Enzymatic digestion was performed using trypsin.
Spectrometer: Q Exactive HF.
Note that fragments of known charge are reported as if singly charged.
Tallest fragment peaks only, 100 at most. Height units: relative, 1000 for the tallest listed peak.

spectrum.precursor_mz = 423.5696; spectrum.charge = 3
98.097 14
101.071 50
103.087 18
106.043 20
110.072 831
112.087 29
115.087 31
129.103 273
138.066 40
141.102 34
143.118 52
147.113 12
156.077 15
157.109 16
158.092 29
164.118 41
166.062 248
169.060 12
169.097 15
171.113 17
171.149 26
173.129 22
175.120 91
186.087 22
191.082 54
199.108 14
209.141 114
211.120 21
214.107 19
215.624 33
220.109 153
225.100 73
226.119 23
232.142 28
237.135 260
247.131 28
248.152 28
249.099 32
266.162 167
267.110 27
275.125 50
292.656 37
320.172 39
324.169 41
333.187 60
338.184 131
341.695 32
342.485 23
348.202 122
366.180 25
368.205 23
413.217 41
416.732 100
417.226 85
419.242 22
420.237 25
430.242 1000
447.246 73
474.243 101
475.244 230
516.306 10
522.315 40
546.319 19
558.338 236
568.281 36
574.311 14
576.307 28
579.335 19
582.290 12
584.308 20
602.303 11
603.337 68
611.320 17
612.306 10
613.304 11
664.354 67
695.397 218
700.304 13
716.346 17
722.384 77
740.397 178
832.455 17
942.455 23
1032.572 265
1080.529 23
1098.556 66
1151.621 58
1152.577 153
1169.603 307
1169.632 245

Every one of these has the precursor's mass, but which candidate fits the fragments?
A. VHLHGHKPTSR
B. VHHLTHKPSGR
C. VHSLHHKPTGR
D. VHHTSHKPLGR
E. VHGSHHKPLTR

VHSLHHKPTGR, labeled C.

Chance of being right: 0.99
Assignments: 110.072 [immonium H]; 112.087 [immonium R-NH3]; 157.109 [y1-H2O]; 158.092 [y1-NH3]; 171.113 [internal-PT-CO]; 175.120 [y1]; 199.108 [internal-PT]; 209.141 [a2]; 215.624 [y4++]; 225.100 [internal-HS]; 232.142 [y2]; 237.135 [b2]; 247.131 [internal-HH-CO]; 266.162 [internal-HK]; 275.125 [internal-HH]; 320.172 [internal-HSL-H2O]; 324.169 [b3]; 333.187 [y3]; 338.184 [internal-HSL]; 348.202 [y6++]; 413.217 [y4-NH3]; 416.732 [y7++]; 419.242 [b4-H2O]; 420.237 [b7++]; 430.242 [y4]; 475.244 [internal-HSLH]; 516.306 [internal-LHHK]; 546.319 [a5]; 558.338 [y5]; 574.311 [b5]; 695.397 [y6]; 832.455 [y7]; 1032.572 [y9]; 1151.621 [y10-H2O]; 1169.632 [y10]